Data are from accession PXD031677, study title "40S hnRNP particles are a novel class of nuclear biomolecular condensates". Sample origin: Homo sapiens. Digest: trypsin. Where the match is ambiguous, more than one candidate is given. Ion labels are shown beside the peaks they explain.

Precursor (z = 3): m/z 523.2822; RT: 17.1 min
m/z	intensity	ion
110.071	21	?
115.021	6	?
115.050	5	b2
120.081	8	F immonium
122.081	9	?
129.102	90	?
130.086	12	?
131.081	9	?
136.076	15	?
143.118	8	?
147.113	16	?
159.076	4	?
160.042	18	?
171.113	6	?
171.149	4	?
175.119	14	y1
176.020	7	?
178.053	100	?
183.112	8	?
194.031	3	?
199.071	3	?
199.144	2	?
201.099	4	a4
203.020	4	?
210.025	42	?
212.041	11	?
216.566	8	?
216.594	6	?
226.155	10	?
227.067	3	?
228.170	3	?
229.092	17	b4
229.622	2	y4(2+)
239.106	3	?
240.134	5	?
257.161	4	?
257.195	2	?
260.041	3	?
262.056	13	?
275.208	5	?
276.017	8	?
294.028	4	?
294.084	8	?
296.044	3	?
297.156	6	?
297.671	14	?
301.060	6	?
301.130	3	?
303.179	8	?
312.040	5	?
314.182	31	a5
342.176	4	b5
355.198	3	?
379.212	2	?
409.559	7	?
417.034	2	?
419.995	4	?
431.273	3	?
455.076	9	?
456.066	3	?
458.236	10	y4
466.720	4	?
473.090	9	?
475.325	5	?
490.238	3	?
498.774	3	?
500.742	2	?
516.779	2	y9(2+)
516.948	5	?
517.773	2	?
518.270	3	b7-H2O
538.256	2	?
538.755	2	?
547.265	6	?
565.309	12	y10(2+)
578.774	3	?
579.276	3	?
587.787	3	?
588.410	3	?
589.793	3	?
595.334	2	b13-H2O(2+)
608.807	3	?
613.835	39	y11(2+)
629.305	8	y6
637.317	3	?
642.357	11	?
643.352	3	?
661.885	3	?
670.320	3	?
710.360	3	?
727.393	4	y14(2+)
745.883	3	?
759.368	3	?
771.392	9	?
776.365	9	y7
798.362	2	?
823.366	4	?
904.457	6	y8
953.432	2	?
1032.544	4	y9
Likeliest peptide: GGGGLPPKKFGNPGER
Est. probability: 99%
Formula: C69H110N22O20; Calculated monoisotopic mass: 1566.8267 Da; Backbone bonds with an ion: 10 of 15; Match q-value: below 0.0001; Protein: Probable ATP-dependent RNA helicase DDX17 (DDX17, Q92841); Location: 101-116; Protein's organism: Homo sapiens; Observed mass: 1566.825 Da; Order not shown by the fragments: G11-N12, P13-E15